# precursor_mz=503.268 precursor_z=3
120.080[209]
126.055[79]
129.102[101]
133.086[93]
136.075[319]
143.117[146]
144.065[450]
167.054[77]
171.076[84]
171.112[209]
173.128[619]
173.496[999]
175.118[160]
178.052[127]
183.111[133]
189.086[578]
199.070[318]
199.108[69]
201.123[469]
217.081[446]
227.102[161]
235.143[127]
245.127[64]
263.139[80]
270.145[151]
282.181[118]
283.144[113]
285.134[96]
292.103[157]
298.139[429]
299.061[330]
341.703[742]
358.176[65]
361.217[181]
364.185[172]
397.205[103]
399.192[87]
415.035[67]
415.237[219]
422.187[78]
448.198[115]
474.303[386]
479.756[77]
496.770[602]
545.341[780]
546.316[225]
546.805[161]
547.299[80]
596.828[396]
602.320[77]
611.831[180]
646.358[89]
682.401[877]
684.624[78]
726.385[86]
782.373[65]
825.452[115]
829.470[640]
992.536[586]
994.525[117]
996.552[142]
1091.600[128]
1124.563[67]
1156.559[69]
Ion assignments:
175.12  y_1+ +R
361.22  y_3+ +VS
474.30  y_4+ +I
545.34  y_5+ +A
682.40  y_6+ +H
341.70  y_6++
829.47  y_7+ +F
415.24  y_7++
992.54  y_8+ +Y
496.77  y_8++
1091.60  y_9+ +V
596.83  y_10++ +T
646.36  y_11++ +V
217.08  b_2+ +DT
245.13  y_2-NH3+
199.07  b_2-H2O+
298.14  b_3-H2O+
399.19  b_4-H2O+
189.09  a_2+
173.13  TV-CO internal
183.11  TV-H2O internal
201.12  TV internal
235.14  VY-CO internal
263.14  VY internal
285.13  FH internal
364.19  TVY internal
448.20  YFH internal
120.08  immonium F
136.08  immonium Y
Likeliest peptide: DTVTVYFHAIVSR
Confidence in the match: 0.99
Mods: none
Elemental formula: C69H106N18O20
Calculated mass: 1506.7831 Da
Explained intensity: 65%
Bonds covered: 10 of 12
Protein's organism: Mus musculus
Precursor neutral mass: 1506.782 Da

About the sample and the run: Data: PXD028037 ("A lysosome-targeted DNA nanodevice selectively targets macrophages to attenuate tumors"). In terms of species, the sample is from Mus musculus. For digestion, trypsin was used. The instrument in this experiment was Orbitrap Fusion Lumos; ions were fragmented by HCD.